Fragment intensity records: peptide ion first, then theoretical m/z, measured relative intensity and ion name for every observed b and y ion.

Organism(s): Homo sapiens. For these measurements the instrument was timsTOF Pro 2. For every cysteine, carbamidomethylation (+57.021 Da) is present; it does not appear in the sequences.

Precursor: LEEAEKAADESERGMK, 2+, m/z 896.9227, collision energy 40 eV
443.21/81 <b_4+>
620.32/85 <y_5+>
707.35/87 <y_6+>
836.39/67 <y_7+>
951.42/21 <y_8+>
957.45/27 <b_9+>
1022.46/55 <y_9+>
1093.49/100 <y_10+>
1221.59/43 <y_11+>
1302.57/45 <b_12+>
1350.63/81 <y_12+>

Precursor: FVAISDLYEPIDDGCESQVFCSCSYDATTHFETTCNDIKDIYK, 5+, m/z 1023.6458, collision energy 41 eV
318.18/65 <b_3+>
431.27/37 <b_4+>
518.30/66 <b_5+>
633.32/88 <b_6+>
666.38/68 <y_5+>
746.41/44 <b_7+>
779.47/27 <y_6+>
909.47/65 <b_8+>
993.47/100 <y_16++>
1028.99/75 <y_17++>
1038.51/56 <b_9+>
1086.50/59 <y_18++>
1135.57/43 <b_10+>
1211.55/52 <y_20++>
1248.65/26 <b_11+>
1269.61/12 <y_10+>
1291.56/40 <y_21++>
1335.08/52 <y_22++>
1415.09/54 <y_23++>
1488.63/46 <y_24++>

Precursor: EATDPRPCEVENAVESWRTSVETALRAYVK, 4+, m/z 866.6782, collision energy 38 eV
417.16/45 <b_4+>
642.78/79 <b_11++>
669.37/86 <y_12++>
699.80/44 <b_12++>
735.32/36 <b_13++>
747.43/58 <y_13++>
883.98/62 <y_15++>
948.50/8 <y_16++>
998.04/46 <y_17++>
1033.56/35 <y_18++>
1056.44/49 <b_9+>
1090.58/41 <y_19++>
1114.51/100 <b_19++>
1155.10/66 <y_20++>
1204.63/7 <y_21++>
1284.55/22 <b_11+>

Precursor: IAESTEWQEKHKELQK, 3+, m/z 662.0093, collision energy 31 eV
314.17/68 <b_3+>
677.37/35 <y_10++>
741.89/45 <y_11++>
835.93/72 <y_13++>
900.45/84 <y_14++>
935.97/100 <y_15++>
1167.65/38 <y_9+>

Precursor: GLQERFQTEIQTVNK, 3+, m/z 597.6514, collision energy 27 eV
351.71/41 <y_6++>
360.22/44 <y_3+>
366.20/72 <b_6++>
416.23/36 <y_7++>
428.21/26 <b_4+>
430.22/50 <b_7++>
461.27/20 <y_4+>
480.75/45 <b_8++>
545.27/52 <b_9++>
584.32/47 <b_5+>
589.33/41 <y_5+>
601.81/41 <b_10++>
604.32/47 <y_10++>
682.37/100 <y_11++>
702.41/28 <y_6+>
716.36/42 <b_12++>
731.38/30 <b_6+>
746.89/57 <y_12++>
810.92/66 <y_13++>
831.46/23 <y_7+>
859.44/23 <b_7+>
932.50/34 <y_8+>
960.49/35 <b_8+>
1060.56/26 <y_9+>
1089.53/41 <b_9+>
1207.63/26 <y_10+>

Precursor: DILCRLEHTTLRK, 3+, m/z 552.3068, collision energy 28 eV
229.12/53 <b_2+>
303.21/44 <y_2+>
378.23/66 <y_6++>
386.21/47 <b_6++>
416.30/90 <y_3+>
517.35/48 <y_4+>
519.26/58 <b_8++>
618.39/29 <y_5+>
657.36/89 <y_10++>
713.90/100 <y_11++>
755.45/54 <y_6+>
770.44/24 <y_12++>
771.42/28 <b_6+>
900.46/32 <b_7+>

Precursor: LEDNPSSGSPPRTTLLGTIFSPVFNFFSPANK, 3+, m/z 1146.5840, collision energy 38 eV
358.16/19 <b_3+>
429.25/30 <y_4+>
472.20/60 <b_4+>
516.28/38 <y_5+>
663.35/42 <y_6+>
810.41/33 <y_7+>
833.43/38 <b_16++>
887.37/57 <b_9+>
924.46/37 <y_8+>
969.00/41 <b_19++>
1042.54/54 <b_20++>
1071.53/85 <y_9+>
1086.05/100 <b_21++>
1267.65/47 <y_11+>
1319.71/39 <y_24++>
1348.22/58 <y_25++>
1354.68/34 <y_12+>
1391.73/44 <y_26++>
1501.75/21 <y_13+>
1505.25/37 <b_28++>